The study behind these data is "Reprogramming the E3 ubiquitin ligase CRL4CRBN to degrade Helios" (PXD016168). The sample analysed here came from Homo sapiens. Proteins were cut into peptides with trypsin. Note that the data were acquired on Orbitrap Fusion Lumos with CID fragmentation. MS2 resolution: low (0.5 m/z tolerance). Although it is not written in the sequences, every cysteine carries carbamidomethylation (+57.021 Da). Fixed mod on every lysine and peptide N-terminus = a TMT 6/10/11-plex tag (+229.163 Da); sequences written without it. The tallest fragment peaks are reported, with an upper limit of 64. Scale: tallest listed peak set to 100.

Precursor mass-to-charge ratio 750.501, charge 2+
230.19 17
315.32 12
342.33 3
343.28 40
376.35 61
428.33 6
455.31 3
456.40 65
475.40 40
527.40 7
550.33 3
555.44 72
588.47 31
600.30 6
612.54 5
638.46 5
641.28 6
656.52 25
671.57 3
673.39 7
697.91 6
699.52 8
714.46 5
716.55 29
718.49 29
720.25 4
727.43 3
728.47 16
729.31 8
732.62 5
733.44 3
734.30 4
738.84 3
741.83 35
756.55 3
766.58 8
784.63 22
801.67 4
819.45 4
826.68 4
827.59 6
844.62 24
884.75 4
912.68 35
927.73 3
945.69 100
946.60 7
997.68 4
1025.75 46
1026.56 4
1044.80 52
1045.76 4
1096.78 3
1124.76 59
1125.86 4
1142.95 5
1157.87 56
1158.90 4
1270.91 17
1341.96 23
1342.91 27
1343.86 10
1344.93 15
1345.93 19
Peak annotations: 376.35 [y1 +K] | 475.40 [y2 +V] | 588.47 [y3 +L] | 716.55 [y4 +Q] | 844.62 [y5 +Q] | 945.69 [y6 +T] | 1044.80 [y7 +V] | 1157.87 [y8 +L] | 343.28 [b1 +L] | 456.40 [b2 +L] | 555.44 [b3 +V] | 656.52 [b4 +T] | 784.63 [b5 +Q] | 912.68 [b6 +Q] | 1025.75 [b7 +L] | 1124.76 [b8 +V] | 699.52 [y4-NH3] | 826.68 [y5-H2O] | 827.59 [y5-NH3] | 927.73 [y6-H2O] | 638.46 [b4-H2O] | 766.58 [b5-H2O] | 315.32 [a1] | 428.33 [a2] | 527.40 [a3] | 756.55 [a5] | 997.68 [a7] | 1096.78 [a8] | 741.83 [parent-H2O^2] | 946.60 [y6 M+1] | 1026.56 [b7 M+1] | 1045.76 [y7 M+1] | 1125.86 [b8 M+1] | 1158.90 [y8 M+1]
Sequences that fit:
1) LLVTQQLVK (confidence 99%)
Bond coverage: 8 of 8
From protein: Cullin-associated NEDD8-dissociated protein 1 (CAND1, Q86VP6)
Organism: Homo sapiens
Precursor neutral mass: 1498.987 Da
Termini: one end was not made by the enzyme